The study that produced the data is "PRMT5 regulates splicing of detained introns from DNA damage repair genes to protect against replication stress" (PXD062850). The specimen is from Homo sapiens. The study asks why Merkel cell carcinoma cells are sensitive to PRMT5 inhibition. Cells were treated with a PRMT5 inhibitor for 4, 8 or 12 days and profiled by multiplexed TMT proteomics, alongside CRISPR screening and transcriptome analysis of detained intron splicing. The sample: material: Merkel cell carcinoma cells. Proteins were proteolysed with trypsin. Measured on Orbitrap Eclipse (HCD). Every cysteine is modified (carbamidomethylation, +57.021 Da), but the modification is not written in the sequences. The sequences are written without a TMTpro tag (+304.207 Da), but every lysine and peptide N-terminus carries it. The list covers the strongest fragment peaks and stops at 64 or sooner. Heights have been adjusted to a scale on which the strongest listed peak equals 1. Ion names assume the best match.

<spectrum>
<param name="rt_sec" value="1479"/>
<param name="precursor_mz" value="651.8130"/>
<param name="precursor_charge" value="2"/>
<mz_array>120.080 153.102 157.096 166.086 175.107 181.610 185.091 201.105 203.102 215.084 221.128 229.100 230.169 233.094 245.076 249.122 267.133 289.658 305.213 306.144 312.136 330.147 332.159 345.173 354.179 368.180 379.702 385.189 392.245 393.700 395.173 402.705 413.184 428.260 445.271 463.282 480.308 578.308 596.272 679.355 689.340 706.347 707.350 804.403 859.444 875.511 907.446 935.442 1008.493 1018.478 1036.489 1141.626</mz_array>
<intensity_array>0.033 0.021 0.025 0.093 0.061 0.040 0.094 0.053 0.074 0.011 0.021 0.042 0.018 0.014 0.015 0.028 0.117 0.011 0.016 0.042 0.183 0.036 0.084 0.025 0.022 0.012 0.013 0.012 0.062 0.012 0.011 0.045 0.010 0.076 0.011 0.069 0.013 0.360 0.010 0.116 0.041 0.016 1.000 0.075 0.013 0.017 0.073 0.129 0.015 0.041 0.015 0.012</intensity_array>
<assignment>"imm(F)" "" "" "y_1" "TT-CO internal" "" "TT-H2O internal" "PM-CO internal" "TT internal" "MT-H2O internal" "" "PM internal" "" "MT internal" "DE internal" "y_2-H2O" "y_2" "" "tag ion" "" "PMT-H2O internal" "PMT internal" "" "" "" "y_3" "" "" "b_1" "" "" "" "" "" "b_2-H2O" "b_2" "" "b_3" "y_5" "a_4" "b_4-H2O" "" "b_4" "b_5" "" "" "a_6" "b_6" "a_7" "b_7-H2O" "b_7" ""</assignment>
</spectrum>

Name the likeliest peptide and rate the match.
SADEPMTTF
Confidence: almost certain, 99%

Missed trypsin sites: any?
No missed sites.